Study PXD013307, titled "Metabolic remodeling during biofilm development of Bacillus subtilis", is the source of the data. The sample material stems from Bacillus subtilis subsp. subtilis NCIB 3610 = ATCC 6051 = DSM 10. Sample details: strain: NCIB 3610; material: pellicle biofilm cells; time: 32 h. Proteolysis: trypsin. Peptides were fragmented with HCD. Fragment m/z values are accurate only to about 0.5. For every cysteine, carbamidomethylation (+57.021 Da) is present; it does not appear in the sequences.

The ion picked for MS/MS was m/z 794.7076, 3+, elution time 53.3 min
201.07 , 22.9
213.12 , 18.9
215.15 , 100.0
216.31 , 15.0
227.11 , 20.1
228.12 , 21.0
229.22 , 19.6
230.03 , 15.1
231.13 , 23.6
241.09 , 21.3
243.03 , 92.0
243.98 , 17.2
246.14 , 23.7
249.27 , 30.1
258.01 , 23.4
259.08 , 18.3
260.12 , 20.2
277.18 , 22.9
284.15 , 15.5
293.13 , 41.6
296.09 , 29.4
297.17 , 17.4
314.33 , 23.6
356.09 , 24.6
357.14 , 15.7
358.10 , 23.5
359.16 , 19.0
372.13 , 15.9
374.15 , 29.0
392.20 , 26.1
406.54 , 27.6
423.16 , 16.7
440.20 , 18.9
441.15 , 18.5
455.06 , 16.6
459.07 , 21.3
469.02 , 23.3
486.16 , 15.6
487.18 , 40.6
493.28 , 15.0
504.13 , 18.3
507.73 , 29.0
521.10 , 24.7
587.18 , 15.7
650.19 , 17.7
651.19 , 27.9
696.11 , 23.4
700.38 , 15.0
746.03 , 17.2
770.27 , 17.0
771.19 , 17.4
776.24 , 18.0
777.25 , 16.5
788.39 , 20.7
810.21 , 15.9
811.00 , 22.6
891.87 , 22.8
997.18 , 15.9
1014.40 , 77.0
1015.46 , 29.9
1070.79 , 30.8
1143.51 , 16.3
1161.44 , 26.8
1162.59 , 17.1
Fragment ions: [(246.14, "y2+ +VK"), (504.13, "y4+ +EE"), (651.19, "y5+ +F"), (788.39, "y6+ +H"), (1014.40, "y8+ +PE"), (507.73, "y8++"), (1143.51, "y9+ +E"), (746.03, "y12++ +VFT"), (891.87, "y14++ +YE"), (1070.79, "y17++ +EDL"), (243.03, "b2+ +IE"), (372.13, "b3+ +E"), (487.18, "b4+ +D"), (228.12, "y2-H2O+"), (358.10, "y3-NH3+"), (486.16, "y4-H2O+"), (770.27, "y6-H2O+"), (215.15, "a2+"), (1015.46, "y8+ iso1")]
Suggested sequence: IEEDLYEVFTEPEHFEEVK [0.99]
Elemental formula: C109H156N22O38
Calculated mass: 2381.0951 Da
Matched intensity: 41%
Cleavages seen: 11 of 18
Source protein: Probable transcriptional regulatory protein YrbC (yrbC, P94447)
Location: 168-186
Measured neutral mass: 2381.101 Da
Residues whose order the peaks leave open: I1-E2, Y6-E7, V8-T10, P12-E13, V18-K19